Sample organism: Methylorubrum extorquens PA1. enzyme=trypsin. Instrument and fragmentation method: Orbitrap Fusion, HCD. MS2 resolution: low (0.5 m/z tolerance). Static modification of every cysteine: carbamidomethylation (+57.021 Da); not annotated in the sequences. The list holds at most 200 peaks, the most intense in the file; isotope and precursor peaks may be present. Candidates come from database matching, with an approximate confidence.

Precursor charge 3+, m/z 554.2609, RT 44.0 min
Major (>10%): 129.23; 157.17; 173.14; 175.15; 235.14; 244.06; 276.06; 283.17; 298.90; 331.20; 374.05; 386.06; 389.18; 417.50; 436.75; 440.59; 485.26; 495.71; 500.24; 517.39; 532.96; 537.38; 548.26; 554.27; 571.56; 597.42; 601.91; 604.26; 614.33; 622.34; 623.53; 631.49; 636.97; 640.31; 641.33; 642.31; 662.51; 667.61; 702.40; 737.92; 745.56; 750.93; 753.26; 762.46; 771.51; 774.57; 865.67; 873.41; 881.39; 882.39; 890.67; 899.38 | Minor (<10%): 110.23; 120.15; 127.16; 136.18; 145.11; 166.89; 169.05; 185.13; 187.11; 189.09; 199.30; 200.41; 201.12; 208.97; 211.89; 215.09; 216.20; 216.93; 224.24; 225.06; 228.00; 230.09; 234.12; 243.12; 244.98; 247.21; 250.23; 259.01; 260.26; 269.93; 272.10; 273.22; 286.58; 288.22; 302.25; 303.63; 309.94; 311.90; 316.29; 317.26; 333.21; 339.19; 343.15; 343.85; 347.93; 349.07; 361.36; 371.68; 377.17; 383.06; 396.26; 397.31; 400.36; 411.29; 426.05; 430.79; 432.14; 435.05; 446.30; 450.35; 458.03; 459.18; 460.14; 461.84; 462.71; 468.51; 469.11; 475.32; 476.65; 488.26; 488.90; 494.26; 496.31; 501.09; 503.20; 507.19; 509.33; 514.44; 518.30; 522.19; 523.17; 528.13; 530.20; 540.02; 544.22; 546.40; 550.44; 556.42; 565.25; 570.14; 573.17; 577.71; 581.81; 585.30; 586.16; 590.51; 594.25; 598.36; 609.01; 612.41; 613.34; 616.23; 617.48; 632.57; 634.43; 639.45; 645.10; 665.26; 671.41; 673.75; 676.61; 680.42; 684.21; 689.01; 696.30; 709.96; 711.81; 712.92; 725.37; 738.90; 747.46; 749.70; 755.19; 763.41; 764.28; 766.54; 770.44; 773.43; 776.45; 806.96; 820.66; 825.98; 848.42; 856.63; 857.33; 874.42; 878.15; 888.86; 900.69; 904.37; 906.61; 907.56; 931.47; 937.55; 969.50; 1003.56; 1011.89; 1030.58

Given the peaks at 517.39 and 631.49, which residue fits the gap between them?
The gap amounts to 114.10; the matching residue is asparagine (N) at residue mass 114.04.

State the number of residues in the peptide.
It contains 14 residues.

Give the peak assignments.
175.15 y1; 276.06 y2; 389.18 y3; 517.39 y4; 631.49 y5; 762.46 y6; 540.02 y9^2; 235.14 b2; 496.31 b4; 640.31 b6; 771.51 b7; 899.38 b8; 636.97 b11^2; 157.17 y1-18; 331.20 b3-18; 622.34 b6-18; 120.15 Imm-F; 518.30 y4 13C; 623.53 b6-18 13C; 632.57 y5 13C; 641.33 b6 13C; 763.41 y6 13C

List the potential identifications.
HPNFSGMQMNQLTR
Certainty: firm
Other possibilities: -

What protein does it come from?
Quinoprotein dehydrogenase-associated SoxYZ-like carrier (KEC54_10080, A0AAX3WK80), residues 188 to 201; it is shared, with other genes numbering 2.

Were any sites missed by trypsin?
There are none.